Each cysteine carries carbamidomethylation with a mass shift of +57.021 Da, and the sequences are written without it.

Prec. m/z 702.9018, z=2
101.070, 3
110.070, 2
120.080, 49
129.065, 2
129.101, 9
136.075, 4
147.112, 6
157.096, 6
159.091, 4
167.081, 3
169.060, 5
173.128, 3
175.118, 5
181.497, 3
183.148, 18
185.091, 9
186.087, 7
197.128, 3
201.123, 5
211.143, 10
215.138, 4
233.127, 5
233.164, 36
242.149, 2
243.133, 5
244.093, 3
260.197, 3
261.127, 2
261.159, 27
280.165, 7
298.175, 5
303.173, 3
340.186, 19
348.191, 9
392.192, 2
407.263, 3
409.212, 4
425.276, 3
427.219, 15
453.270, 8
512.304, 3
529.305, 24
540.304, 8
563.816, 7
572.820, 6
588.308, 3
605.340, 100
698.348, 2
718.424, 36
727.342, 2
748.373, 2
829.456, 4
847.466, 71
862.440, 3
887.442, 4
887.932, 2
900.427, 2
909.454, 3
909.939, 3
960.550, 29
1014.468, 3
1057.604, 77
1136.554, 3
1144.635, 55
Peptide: FLSPIEIPVFSR
ID confidence: 99%
Close rivals: none in contention
Mods: none; Calculated mass: 1403.7813 Da; Backbone bonds with an ion: 7 of 11; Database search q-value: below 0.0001; From protein: Uncharacterized protein (TGME49_230220, S8F315); Order not shown by the fragments: F1-L2, P8-S11
Assignments:
* 605.340 = y5
* 1057.604 = y9
* 847.466 = y7
* 1144.635 = y10
* 120.080 = immonium F
* 233.164 = a2
* 718.424 = y6
* 960.550 = y8
* 261.159 = b2
* 529.305 = y9^2+
* 340.186 = internal PIE
* 183.148 = internal PI-CO
* 427.219 = internal SPIE
* 211.143 = internal PI
* 185.091 = internal SP
* 348.191 = b3
* 453.270 = internal PIEI
* 563.816 = y10-H2O^2+
* 280.165 = internal LSP-H2O
* 572.820 = y10^2+
* 157.096 = internal SP-CO
* 175.118 = y1
* 298.175 = internal LSP
* 201.123 = internal LS
* 243.133 = internal IE
* 829.456 = y7-H2O
* 215.138 = internal IE-CO
* 173.128 = internal LS-CO
* 588.308 = y5-NH3
* 167.081 = internal SP-H2O
* 197.128 = internal PV
* 392.192 = y3-NH3

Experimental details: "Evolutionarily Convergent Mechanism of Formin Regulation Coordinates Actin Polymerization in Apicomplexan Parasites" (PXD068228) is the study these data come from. Biological source: Toxoplasma gondii ME49. Experimental condition: strain: ME49; extract: in-gel tryptic digest. Enzyme used for proteolysis: trypsin. Mass spectrometer used: Orbitrap Eclipse.